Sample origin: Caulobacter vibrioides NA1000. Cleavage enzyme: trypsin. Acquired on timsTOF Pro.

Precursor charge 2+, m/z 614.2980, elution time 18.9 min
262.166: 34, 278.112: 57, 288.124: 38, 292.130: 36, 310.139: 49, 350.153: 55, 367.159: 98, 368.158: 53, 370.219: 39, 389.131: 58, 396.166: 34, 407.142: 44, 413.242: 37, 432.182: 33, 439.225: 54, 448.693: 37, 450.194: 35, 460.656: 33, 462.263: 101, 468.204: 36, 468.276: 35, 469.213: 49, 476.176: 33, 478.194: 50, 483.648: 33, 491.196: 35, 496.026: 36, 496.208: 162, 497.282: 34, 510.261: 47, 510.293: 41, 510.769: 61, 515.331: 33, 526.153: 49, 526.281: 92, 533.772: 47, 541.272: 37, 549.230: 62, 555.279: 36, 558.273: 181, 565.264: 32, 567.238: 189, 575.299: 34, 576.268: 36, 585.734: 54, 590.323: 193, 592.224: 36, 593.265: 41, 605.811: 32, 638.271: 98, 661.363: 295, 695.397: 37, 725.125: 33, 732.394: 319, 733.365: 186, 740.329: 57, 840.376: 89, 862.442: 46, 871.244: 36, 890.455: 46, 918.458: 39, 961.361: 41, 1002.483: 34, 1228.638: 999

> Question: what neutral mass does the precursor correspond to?
A neutral mass of 1226.581 Da follows from (m/z − 1.00728) × 2.

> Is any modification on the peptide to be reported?
Yes, list cyclisation to pyroglutamate on the N-terminus.

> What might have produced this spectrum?
(pyro)-QPTGEAAQTVSR
Match probability: 99%
Close rivals: none close

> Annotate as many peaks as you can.
  292.130 b(3)-18
  310.139 b(3)
  367.159 b(4)
  462.263 y(4)
  468.204 a(5)
  478.194 b(5)-18
  496.208 b(5)
  510.261 y(10)^2+
  549.230 b(6)-18
  567.238 b(6)
  590.323 y(5)
  638.271 b(7)
  661.363 y(6)
  732.394 y(7)
  918.458 y(9)
  1002.483 y(10)-17

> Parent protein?
Bifunctional enzyme IspD/IspF (ispDF, B8GW85), residues 140 to 151.